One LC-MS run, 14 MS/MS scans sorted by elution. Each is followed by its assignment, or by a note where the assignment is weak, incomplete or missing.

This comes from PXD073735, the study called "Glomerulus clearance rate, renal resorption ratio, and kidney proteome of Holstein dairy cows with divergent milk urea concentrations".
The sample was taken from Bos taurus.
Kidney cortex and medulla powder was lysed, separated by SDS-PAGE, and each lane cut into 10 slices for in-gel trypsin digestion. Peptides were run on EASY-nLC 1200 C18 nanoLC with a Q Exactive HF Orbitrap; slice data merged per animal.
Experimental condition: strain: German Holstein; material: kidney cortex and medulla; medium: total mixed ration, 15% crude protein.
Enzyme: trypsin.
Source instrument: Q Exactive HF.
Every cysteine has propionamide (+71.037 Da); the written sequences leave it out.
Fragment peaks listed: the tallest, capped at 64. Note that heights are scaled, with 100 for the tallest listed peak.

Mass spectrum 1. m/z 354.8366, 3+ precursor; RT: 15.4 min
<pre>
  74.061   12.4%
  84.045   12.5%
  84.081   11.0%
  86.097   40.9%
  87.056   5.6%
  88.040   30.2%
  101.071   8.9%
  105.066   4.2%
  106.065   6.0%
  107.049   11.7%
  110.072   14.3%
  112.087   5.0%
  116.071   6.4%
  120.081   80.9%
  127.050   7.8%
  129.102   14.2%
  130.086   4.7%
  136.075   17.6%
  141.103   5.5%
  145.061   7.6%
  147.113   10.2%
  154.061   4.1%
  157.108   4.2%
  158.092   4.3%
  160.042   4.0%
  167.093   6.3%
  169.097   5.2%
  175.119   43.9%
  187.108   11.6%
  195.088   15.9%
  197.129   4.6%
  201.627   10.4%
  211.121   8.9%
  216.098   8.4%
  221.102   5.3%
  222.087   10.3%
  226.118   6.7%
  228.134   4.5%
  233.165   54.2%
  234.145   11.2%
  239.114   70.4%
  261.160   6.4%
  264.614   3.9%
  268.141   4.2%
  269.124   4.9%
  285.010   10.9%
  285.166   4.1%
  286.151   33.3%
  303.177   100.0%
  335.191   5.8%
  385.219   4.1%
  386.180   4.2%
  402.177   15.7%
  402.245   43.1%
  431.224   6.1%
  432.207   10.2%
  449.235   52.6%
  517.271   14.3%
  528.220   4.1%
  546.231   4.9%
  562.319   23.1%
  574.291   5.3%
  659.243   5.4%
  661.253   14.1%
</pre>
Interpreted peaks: no assignments
Top candidate: unknown
Observed mass: 1061.488 Da

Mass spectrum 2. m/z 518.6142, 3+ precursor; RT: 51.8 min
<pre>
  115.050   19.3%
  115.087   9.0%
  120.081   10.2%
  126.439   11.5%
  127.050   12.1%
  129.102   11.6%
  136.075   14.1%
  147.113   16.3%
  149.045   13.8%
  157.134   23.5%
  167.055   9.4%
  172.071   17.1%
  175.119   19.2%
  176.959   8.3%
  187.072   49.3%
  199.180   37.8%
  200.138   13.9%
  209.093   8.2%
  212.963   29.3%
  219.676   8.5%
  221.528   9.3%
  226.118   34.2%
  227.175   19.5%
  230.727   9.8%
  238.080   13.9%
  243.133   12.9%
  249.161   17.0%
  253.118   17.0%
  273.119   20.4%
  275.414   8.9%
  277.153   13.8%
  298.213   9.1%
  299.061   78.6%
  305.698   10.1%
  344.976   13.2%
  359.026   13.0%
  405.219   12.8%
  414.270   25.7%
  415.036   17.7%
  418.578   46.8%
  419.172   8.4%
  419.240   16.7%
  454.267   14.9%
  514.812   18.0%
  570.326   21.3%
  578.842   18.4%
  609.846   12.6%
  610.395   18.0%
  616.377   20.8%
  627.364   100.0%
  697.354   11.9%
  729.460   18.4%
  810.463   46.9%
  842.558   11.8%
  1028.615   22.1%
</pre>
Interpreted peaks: y(1) +R = 175.119 | y(5) = 616.377 | y(6) +L = 729.460 | y(7) +L = 842.558 | y(9) +GE = 1028.615 | y(9)^2 = 514.812 | y(10)^2 +Q = 578.842 | y(11)^2 +P = 627.364 | b(2) +GG = 115.050 | b(3) +G = 172.071 | y(3)-NH3^2 = 200.138 | y(10)-NH3^2 = 570.326
Top candidate: GGGEPQGELLEAIKR (prob. 0.99)
Theoretical neutral mass: 1552.8209 Da
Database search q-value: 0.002
Protein: Superoxide dismutase [Mn], mitochondrial (SOD2, P41976)
Organism: Bos taurus
Observed mass: 1552.821 Da

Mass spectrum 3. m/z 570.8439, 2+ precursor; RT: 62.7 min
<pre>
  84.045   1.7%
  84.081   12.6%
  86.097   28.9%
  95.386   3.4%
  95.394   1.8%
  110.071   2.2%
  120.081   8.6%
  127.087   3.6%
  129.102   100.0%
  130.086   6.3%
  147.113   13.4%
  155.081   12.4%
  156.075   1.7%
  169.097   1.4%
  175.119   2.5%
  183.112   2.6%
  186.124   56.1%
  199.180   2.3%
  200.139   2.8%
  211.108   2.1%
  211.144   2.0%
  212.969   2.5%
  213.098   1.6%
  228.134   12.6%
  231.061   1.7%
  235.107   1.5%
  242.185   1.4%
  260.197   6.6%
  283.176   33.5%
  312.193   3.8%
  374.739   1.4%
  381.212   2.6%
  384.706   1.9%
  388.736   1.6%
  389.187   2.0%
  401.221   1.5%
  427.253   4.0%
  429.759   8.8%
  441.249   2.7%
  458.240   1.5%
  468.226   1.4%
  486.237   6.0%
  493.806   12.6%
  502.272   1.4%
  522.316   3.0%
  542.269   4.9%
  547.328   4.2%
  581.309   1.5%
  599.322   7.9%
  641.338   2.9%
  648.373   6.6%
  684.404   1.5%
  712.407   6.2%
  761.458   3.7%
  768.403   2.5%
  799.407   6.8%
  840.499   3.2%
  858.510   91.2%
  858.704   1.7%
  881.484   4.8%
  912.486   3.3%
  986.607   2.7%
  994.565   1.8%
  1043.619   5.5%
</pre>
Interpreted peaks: y(1) +K = 147.113 | y(2) +I = 260.197 | y(4) +CI = 547.328 | y(5) +T = 648.373 | y(6) +L = 761.458 | y(7) +P = 858.510 | y(7)^2 = 429.759 | y(8) +K = 986.607 | y(8)^2 = 493.806 | y(9) +G = 1043.619 | y(9)^2 = 522.316 | b(2) +PG = 155.081 | b(3) +K = 283.176 | b(7) = 768.403 | b(7)^2 = 384.706 | b(8) +I = 881.484 | b(8)^2 = 441.249 | b(9) +I = 994.565 | y(1)-H2O = 129.102 | y(1)-NH3 = 130.086 | y(2)-H2O = 242.185 | y(7)-H2O = 840.499 | a(2) = 127.087 | internal-GK = 186.124 | internal-PL = 211.144 | internal-PLT = 312.193 | internal-LTC = 389.187 | internal-CII = 401.221 | internal-PLTC = 486.237 | internal-LTCI = 502.272 | internal-PLTCI = 599.322 | internal-PLTCII = 712.407 | Imm-K-NH3 = 84.081 | Imm-L/I = 86.097
Top candidate: PGKPLTCIIK (prob. 0.99)
Theoretical neutral mass: 1139.6737 Da
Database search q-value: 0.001
Protein: Aconitate hydratase, mitochondrial (ACO2, P20004)
Organism: Bos taurus
Observed mass: 1139.673 Da

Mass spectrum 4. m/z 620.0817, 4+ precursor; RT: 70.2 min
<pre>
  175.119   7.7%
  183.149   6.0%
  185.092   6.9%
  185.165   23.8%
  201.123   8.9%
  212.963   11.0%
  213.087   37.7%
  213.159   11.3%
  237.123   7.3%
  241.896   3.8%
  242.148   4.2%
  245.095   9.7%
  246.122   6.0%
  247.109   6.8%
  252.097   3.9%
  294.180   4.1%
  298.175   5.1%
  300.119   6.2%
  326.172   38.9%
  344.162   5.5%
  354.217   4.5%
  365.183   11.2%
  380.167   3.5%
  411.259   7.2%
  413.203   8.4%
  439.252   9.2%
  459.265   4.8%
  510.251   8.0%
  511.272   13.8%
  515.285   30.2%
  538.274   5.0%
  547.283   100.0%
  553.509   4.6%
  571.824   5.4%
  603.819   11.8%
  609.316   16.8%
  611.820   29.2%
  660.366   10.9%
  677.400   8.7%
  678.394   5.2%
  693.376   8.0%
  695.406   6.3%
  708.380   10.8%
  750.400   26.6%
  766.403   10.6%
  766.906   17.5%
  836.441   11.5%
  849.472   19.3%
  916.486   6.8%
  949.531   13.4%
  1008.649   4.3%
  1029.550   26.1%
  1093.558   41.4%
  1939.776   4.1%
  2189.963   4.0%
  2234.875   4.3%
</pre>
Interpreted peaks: y(1) +R = 175.119 | y(4) +QGV = 459.265 | y(6) +PH = 693.376 | y(7) +G = 750.400 | y(8) +V = 849.472 | y(10) +PM[Oxidation] = 1093.558 | y(10)^2 = 547.283 | y(11)^2 +L = 603.819 | y(12)^2 +I = 660.366 | y(14)^2 +PD = 766.403 | y(14)^3 = 511.272 | b(2) +IV = 213.159 | b(7) = 695.406 | y(10)-CH4SO = 1029.550 | y(10)-CH4SO^2 = 515.285 | y(11)-CH4SO^2 = 571.824 | b(7)-H2O = 677.400 | a(2) = 185.165 | internal-SP = 185.092 | internal-PD = 213.087 | internal-PM[Oxidation] = 245.095 | internal-M[Oxidation]V = 247.109 | internal-SPD = 300.119 | internal-PDI = 326.172 | internal-PM[Oxidation]V = 344.162 | internal-SPDI = 413.203 | internal-PDIL = 439.252 | y(14)^2 iso1 = 766.906
Top candidate: IVNGPITYSPDILPM[Oxidation]VGPHQGVR with an M+1 precursor (prob. 0.95)
Theoretical neutral mass: 2475.2944 Da
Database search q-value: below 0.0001
Protein: Dimethylglycine dehydrogenase (DMGDH, F1MDJ6)
Organism: Bos taurus
Observed mass: 2476.298 Da (M+1 peak)

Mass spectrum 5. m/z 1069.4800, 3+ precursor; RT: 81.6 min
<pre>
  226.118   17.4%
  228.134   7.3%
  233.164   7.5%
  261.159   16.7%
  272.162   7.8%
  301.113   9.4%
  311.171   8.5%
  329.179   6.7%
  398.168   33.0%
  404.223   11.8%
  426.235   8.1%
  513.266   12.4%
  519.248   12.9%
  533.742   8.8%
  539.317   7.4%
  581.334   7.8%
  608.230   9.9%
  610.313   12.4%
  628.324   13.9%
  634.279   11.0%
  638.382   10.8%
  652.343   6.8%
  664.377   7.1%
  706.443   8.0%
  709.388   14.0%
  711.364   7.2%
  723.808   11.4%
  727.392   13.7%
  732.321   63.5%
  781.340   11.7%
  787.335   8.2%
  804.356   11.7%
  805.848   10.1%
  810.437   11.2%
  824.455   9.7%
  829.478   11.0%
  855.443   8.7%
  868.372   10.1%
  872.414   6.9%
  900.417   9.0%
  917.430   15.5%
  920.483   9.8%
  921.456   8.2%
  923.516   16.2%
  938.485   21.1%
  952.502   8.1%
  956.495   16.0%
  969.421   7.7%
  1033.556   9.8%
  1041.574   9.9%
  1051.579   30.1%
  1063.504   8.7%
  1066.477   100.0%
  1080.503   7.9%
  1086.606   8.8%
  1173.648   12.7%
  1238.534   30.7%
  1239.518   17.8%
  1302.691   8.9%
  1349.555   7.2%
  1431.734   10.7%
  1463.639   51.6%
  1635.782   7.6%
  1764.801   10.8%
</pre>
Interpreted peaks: y(3) +TQR = 404.223 | y(4) +D = 519.248 | y(5) +D = 634.279 | y(6) +F = 781.340 | y(7) +S = 868.372 | y(8) +T = 969.421 | y(9) +P = 1066.477 | y(9)^2 = 533.742 | y(11) +GD = 1238.534 | y(13) +PQ = 1463.639 | y(13)^2 = 732.321 | y(14)^2 +F = 805.848 | b(5) = 608.230 | b(7) +PV = 804.356 | b(8) +I = 917.430 | b(9) +Y = 1080.503 | y(12)-NH3 = 1349.555 | y(13)-NH3^2 = 723.808 | b(7)-NH3 = 787.335 | b(8)-NH3 = 900.417 | internal-PQ = 226.118 | internal-QGD = 301.113 | internal-NPV = 311.171 | internal-PQGD = 398.168
Top candidate: DTYNNPVIYITEN[Deamidated]GFPQGDPTSFDDTQR with an M+1 precursor (prob. 0.85)
Theoretical neutral mass: 3204.4160 Da
Protein: Cytosolic beta-glucosidase (GBA3, A0A3Q1M378)
Organism: Bos taurus
Observed mass: 3205.418 Da (M+1 peak)

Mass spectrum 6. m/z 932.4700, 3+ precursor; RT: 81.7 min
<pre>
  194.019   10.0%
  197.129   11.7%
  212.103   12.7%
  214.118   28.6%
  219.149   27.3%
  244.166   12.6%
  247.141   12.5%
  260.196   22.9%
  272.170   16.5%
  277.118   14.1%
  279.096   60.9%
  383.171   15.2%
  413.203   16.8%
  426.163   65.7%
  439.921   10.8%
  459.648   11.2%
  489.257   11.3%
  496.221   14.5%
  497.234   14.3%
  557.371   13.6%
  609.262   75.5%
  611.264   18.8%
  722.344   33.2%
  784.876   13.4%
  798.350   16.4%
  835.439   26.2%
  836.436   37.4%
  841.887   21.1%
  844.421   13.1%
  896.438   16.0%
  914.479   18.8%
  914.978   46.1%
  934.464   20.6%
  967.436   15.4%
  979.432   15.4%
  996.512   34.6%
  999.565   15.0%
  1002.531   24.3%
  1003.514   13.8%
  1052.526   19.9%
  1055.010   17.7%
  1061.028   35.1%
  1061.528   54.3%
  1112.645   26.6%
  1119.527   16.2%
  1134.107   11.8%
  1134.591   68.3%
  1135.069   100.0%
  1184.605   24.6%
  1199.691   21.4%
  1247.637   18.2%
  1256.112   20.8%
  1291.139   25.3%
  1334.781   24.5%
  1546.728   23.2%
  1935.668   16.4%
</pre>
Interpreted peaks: y(2) +IK = 260.196 | y(5) +PTV = 557.371 | y(9) = 999.565 | y(10) +L = 1112.645 | y(11) +S = 1199.691 | y(18)^2 = 1002.531 | y(23)^2 = 1291.139 | b(2) +NV = 214.118 | b(15)^2 = 841.887 | b(19)^2 = 1055.010 | b(20)^2 +E = 1119.527
Top candidate: NVADDYIHTAACLHSLALEEPTVIK with an M+1 precursor (prob. 0.90)
Theoretical neutral mass: 2793.4007 Da
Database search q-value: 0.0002
Protein: Sorting nexin-5 (SNX5, Q3ZBM5)
Organism: Bos taurus
Observed mass: 2794.388 Da (M+1 peak)

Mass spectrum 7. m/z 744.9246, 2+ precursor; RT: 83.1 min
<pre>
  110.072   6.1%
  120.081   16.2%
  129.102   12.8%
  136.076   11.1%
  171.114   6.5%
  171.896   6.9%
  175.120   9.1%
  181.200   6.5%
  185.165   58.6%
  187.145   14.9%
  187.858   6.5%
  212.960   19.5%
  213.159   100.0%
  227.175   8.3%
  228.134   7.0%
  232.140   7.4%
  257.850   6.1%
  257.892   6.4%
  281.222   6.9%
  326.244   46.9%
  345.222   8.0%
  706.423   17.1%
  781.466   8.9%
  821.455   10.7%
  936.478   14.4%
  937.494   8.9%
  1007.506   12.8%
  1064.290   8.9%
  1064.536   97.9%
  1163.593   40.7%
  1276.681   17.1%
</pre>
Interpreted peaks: y(1) +R = 175.120 | y(2) +G = 232.140 | y(3) +L = 345.222 | y(6) +FTL = 706.423 | y(7) +D = 821.455 | y(8) +D = 936.478 | y(9) +A = 1007.506 | y(10) +G = 1064.536 | y(11) +V = 1163.593 | y(12) +L = 1276.681 | b(2) +VL = 213.159 | b(3) +L = 326.244 | a(2) = 185.165 | internal-LG = 171.114 | internal-LL = 227.175 | internal-VGA = 228.134 | Imm-F = 120.081
Top candidate: VLLVGADDFTLLGR (prob. 0.99)
Theoretical neutral mass: 1487.8348 Da
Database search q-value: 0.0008
Protein: Large ribosomal subunit protein bL21m (MRPL21, Q2TBS2)
Organism: Bos taurus
Observed mass: 1487.835 Da

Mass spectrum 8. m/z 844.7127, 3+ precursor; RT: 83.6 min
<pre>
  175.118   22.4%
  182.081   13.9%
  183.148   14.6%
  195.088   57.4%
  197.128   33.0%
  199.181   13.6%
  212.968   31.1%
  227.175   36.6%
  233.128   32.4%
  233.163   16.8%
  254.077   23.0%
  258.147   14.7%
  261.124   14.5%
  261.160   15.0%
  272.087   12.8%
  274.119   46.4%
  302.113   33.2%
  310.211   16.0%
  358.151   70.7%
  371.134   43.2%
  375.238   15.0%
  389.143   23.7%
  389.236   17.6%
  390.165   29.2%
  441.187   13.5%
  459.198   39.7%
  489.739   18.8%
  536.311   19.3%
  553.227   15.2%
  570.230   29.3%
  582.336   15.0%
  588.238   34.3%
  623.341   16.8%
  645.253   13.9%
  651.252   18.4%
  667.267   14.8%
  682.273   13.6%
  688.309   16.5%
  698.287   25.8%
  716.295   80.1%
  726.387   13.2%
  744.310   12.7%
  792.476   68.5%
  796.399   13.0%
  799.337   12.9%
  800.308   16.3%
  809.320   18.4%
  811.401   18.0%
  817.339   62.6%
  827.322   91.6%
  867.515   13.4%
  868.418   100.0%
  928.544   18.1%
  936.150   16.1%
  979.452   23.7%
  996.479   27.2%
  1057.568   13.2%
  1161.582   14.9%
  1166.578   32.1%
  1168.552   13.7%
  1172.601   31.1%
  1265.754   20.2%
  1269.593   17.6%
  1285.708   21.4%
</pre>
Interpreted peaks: y(3) +LEK = 389.236 | y(4) +F = 536.311 | y(5) +S = 623.341 | y(7) +GM = 811.401 | y(8) +G = 868.418 | y(9) +Q = 996.479 | y(11) +GL = 1166.578 | b(2) +DW = 302.113 | b(3) +S = 389.143 | y(2)-H2O = 258.147 | y(9)-NH3 = 979.452 | y(9)-H2O^2 = 489.739 | b(3)-H2O = 371.134 | a(2) = 274.119 | internal-PYE = 390.165 | internal-PYEY = 553.227 | internal-PYEYN = 667.267
Top candidate: DWSFPYEYNYGLQGGMSFLEK with an M+1 precursor (prob. 0.90)
Theoretical neutral mass: 2530.1151 Da
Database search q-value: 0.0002
Protein: Atlastin GTPase 3 (ATL3, A0AAA9TZB6)
Organism: Bos taurus
Observed mass: 2531.116 Da (M+1 peak)

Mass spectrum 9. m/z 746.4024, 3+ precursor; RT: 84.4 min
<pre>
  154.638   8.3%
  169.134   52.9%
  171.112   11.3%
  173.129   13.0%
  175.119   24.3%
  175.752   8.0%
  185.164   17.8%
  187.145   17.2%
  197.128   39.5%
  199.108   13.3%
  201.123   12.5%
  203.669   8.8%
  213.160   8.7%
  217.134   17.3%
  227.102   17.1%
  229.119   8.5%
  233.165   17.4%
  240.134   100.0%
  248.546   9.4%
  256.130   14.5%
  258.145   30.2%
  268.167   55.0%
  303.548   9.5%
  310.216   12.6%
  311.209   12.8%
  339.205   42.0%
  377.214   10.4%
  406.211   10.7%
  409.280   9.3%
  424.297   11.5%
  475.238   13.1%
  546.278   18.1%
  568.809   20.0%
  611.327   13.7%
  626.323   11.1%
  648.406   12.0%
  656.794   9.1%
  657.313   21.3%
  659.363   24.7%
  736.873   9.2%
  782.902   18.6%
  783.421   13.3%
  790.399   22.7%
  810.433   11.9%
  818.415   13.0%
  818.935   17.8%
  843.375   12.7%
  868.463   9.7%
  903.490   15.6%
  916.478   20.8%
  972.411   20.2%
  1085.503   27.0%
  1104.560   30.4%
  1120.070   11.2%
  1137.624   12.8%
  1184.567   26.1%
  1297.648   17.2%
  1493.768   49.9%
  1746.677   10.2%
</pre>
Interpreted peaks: y(3) +MQK = 406.211 | y(5) +HN = 657.313 | y(7) +AD = 843.375 | y(8) +E = 972.411 | y(9) +I = 1085.503 | y(10) +V = 1184.567 | y(11) +L = 1297.648 | y(13) +PV = 1493.768 | y(14)^2 +A = 782.902 | y(15)^2 +A = 818.415 | y(17)^2 +PV = 916.478 | b(3) +GSL = 258.145 | b(3)-H2O = 240.134 | internal-PVLV = 409.280
Top candidate: GSLFPVAAPVLVIEADHNMQK with an M+1 precursor (prob. 0.99)
Theoretical neutral mass: 2235.1722 Da
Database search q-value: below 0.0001
Protein: Thymidine kinase 2, mitochondrial (TK2, A0AAA9S0E6)
Organism: Bos taurus
Observed mass: 2236.185 Da (M+1 peak)

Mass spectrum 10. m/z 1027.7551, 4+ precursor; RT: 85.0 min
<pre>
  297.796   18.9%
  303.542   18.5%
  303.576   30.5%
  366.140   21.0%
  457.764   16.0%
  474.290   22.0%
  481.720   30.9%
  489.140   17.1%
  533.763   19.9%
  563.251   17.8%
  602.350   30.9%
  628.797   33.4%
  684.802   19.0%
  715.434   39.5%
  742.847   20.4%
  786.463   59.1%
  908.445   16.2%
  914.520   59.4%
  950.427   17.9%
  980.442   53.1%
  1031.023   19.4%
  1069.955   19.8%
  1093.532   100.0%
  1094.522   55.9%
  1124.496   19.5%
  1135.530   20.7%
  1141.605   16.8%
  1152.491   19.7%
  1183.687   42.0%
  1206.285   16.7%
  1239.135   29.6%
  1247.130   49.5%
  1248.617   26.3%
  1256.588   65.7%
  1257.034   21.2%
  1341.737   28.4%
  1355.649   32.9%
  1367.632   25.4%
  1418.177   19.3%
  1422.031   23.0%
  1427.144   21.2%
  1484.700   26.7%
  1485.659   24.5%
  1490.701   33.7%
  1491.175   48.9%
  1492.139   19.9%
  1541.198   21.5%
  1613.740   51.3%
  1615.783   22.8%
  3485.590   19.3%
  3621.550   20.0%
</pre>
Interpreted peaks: y(4) = 474.290 | y(5) +Q = 602.350 | y(6) +L = 715.434 | y(7) +A = 786.463 | y(8) +Q = 914.520 | y(8)^2 = 457.764 | y(11) +GVI = 1183.687 | y(22)^2 = 1141.605 | b(8) = 980.442 | b(9) +I = 1093.532 | b(10) +Y = 1256.588 | b(10)^2 = 628.797 | b(11) +V = 1355.649 | b(12) +E = 1484.700 | b(12)^2 = 742.847 | b(13) +E = 1613.740 | b(21)^2 = 1257.034 | b(25)^2 = 1427.144 | b(27)^2 +AG = 1491.175 | y(24)-NH3^2 = 1239.135 | b(8)-H2O^2 = 481.720
Top candidate: AERPDFYTIYVEEPDSQGHN[Deamidated]YGPVSAGVIQALQLVDK with an M+1 precursor (prob. 0.65); or AERPDFYTIYVEEPDSQ[Deamidated]GHNYGPVSAGVIQALQLVDK with an M+1 precursor (prob. 0.20); or AERPDFYTIYVEEPDSQGHNYGPVSAGVIQALQLVDK with an M+2 precursor (prob. 0.05)
The extra dalton could be deamidation or an isotope peak.
Protein: Ectonucleotide pyrophosphatase/phosphodiesterase family member 3 (ENPP3, P15396)
Organism: Bos taurus
Observed mass: 4106.991 Da (M+1 peak)

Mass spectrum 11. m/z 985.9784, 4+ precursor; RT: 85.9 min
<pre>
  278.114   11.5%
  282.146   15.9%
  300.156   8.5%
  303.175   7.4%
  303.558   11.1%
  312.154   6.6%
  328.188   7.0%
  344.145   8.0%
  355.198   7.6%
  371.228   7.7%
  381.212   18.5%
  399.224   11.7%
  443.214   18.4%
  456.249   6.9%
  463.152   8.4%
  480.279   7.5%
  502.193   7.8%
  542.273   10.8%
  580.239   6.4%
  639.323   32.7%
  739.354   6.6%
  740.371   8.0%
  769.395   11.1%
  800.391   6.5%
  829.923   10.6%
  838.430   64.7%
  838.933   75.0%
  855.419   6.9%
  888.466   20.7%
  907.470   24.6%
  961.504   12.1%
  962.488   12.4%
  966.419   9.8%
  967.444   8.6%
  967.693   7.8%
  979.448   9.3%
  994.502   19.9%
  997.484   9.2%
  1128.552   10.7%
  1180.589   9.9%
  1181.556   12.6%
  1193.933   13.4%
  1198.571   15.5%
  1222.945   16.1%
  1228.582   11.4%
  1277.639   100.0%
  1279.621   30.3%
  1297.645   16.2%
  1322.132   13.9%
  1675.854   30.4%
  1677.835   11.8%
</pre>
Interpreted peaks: y(2) +QR = 303.175 | y(7) = 907.470 | y(8) +S = 994.502 | y(9) +W = 1180.589 | y(10) +P = 1277.639 | y(10)^2 = 639.323 | y(14) = 1675.854 | y(14)^2 = 838.430 | y(16)^2 +FV = 961.504 | b(3) +VDL = 328.188 | b(4) +D = 443.214 | b(5) +V = 542.273 | b(8) +GGL = 769.395 | b(11) +ENW = 1198.571 | b(12) +V = 1297.645 | y(14)-NH3^2 = 829.923 | b(11)-NH3 = 1181.556 | b(12)-H2O = 1279.621 | internal-GLE-H2O = 282.146 | internal-GLE = 300.156 | internal-DLD = 344.145 | internal-VPTT = 399.224 | internal-AEDM[Oxidation] = 463.152 | internal-WAED = 502.193 | y(14)^2 iso1 = 838.933
Top candidate: VDLDVGGLENWVWAEDM[Oxidation]AFVPTTVPWSPEHQIQR with an M+3 precursor (prob. 0.75); or VDLDVGGLENWVW[Oxidation]AEDMAFVPTTVPWSPEHQIQR with an M+3 precursor (prob. 0.15)
The site of the modification is ambiguous.
Observed mass: 3939.884 Da (M+3 peak)

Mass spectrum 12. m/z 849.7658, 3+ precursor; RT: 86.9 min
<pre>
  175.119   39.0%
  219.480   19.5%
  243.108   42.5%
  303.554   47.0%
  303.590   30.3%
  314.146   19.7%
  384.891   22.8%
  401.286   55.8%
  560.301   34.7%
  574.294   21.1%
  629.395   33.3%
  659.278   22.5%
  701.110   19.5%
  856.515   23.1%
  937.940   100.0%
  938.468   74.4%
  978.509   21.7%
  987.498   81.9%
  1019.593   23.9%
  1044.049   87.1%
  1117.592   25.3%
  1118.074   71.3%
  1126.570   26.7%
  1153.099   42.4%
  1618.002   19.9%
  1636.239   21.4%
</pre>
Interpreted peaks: y(1) +R = 175.119 | y(3) +LL = 401.286 | y(5) +LD = 629.395 | y(7) +NL = 856.515 | y(8) +Y = 1019.593 | y(17)^2 = 987.498 | y(18)^2 +I = 1044.049 | y(19)^2 +F = 1117.592 | y(20)^2 +A = 1153.099 | b(3) +GGQ = 243.108 | b(4) +A = 314.146 | b(6) +FI = 574.294 | y(17)-H2O^2 = 978.509
Top candidate: GGQAFIVGDQISFADYNLLDLLR with a sodium ion in place of a proton (+21.982 Da); the site is not settled (prob. 0.40)
Observed mass: 2546.276 Da

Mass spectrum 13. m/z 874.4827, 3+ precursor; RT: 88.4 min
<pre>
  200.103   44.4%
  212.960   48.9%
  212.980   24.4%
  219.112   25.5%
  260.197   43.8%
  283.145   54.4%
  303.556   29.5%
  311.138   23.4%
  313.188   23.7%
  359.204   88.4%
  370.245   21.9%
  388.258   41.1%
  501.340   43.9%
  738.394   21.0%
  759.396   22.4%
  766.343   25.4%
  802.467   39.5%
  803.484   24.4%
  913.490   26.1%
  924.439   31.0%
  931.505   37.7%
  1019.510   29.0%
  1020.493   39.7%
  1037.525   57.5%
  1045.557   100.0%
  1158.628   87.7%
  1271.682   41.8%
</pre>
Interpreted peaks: y(2) +LK = 260.197 | y(3) +Q = 388.258 | y(4) +L = 501.340 | y(7) +DSV = 802.467 | y(8) +E = 931.505 | y(9) +N = 1045.557 | y(10) +L = 1158.628 | b(2) +FY = 311.138 | b(8) = 924.439 | b(9) +L = 1037.525 | y(3)-H2O = 370.245 | y(8)-H2O = 913.490 | b(9)-H2O = 1019.510 | b(9)-NH3 = 1020.493 | a(2) = 283.145 | internal-AQ = 200.103 | internal-LAQ = 313.188
Top candidate: FYTENGVLLLAQLLNEDSVLQLK with an M+1 precursor (prob. 0.90)
Theoretical neutral mass: 2619.4160 Da
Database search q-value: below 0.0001
Protein: RAB3 GTPase activating non-catalytic protein subunit 2 (RAB3GAP2, A0AAA9T768)
Organism: Bos taurus
Observed mass: 2620.426 Da (M+1 peak)

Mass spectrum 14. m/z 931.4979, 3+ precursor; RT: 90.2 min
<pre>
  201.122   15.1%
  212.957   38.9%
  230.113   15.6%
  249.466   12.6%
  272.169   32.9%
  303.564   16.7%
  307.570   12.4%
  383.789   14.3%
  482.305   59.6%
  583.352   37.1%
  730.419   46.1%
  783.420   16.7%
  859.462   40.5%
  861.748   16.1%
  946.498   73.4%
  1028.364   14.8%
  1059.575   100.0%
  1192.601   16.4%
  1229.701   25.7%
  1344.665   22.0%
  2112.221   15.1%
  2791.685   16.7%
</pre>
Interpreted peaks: y(2) +PR = 272.169 | y(4) +PL = 482.305 | y(5) +T = 583.352 | y(6) +F = 730.419 | y(7) +E = 859.462 | y(8) +S = 946.498 | y(9) +I = 1059.575 | b(12) = 1192.601 | internal-IS = 201.122
Top candidate: GMGSTFIVQGITLGAEGIISEFTPLPR with an M+1 precursor (prob. 0.90)
Theoretical neutral mass: 2790.4626 Da
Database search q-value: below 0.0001
Protein: Mitochondrial outer membrane protein SLC25A46 (SLC25A46, A0AAA9SRY9)
Organism: Bos taurus
Observed mass: 2791.472 Da (M+1 peak)